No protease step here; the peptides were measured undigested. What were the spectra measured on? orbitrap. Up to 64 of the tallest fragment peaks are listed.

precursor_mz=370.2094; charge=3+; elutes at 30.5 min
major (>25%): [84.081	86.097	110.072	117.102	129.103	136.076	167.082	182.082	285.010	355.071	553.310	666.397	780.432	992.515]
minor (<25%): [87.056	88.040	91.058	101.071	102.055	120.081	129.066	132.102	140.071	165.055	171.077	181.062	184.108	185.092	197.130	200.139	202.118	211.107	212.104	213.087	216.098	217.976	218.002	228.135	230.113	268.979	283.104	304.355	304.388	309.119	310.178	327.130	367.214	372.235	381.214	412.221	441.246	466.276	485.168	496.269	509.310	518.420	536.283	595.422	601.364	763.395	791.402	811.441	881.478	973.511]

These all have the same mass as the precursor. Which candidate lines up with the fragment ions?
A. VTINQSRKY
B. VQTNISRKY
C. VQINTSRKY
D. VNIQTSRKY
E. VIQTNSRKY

B, i.e. VQTNISRKY.

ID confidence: confident, 99%
Fragment ions: 182.082: y1, 310.178: y2, 466.276: y3, 553.310: y4, 666.397: y5, 780.432: y6, 881.478: y7, 441.246: y7²⁺, 228.135: b2, 536.283: y4-NH3, 763.395: y6-NH3, 992.515: y8-NH3, 496.269: y8-H2O²⁺, 211.107: b2-NH3, 200.139: a2, 202.118: internal QT-CO, 212.104: internal QT-H2O, 216.098: internal TN, 230.113: internal QT, 372.235: internal SRK, 84.081: immonium K-NH3, 86.097: immonium L/I, 87.056: immonium N, 101.071: immonium Q, 136.076: immonium Y